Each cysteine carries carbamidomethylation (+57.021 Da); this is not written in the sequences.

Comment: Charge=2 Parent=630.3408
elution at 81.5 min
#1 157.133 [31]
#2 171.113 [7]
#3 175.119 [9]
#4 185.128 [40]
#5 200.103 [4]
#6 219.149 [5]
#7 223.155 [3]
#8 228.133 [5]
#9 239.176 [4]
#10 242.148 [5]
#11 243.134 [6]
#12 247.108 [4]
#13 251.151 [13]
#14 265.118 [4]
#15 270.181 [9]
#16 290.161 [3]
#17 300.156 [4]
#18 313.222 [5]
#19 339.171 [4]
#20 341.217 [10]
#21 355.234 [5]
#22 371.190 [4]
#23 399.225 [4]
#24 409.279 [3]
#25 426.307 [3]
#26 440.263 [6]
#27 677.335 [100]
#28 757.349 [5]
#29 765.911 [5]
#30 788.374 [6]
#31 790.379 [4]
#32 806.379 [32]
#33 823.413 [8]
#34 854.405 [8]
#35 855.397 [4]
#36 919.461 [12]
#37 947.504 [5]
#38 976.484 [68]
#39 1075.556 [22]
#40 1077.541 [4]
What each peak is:
| m/z | ion |
|---|---|
| 175.119 | y1+ +R |
| 677.335 | y5+ |
| 339.171 | y5++ |
| 806.379 | y6+ +E |
| 919.461 | y7+ +L |
| 976.484 | y8+ +G |
| 1075.556 | y9+ +V |
| 185.128 | b2+ +AL |
| 341.217 | b4+ +VG |
| 788.374 | y6-H2O+ |
| 157.133 | a2+ |
| 313.222 | a4+ |
| 171.113 | internal GL |
| 243.134 | internal LE |
| 270.181 | internal LVG |
| 300.156 | internal GLE |
| 399.225 | internal VGLE |
Top candidate: ALVGLEPYNQR, high, 99%
Mods: none
Elemental formula: C56H90N16O17
Calculated mass: 1258.6670 Da
Precursor error: +0.0 ppm
Share of listed intensity explained: 76%
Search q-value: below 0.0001
Protein match: Enolase (eno, O66778)
Position in protein: 78-88
Precursor neutral mass: 1258.667 Da
Residues the ladder does not order: A1-L2, P7-Q10

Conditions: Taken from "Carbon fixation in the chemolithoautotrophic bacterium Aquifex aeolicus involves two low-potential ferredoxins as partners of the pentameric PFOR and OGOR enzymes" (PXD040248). Species: Aquifex aeolicus. Cells lysed, total soluble and membrane proteins solubilised in 5% SDS, trypsin digested on S-Trap micro columns; nano-LC C18 (EASY-spray) on Q Exactive Plus, top-10 data-dependent acquisition, Proteome Discoverer/Sequest search. Sample conditions: strain: VF5; material: cells; medium: SME mineral medium with H2/CO2 and thiosulfate; time: late exponential phase; extract: soluble fraction. Peptides were generated by digestion with trypsin. Dissociation method: HCD.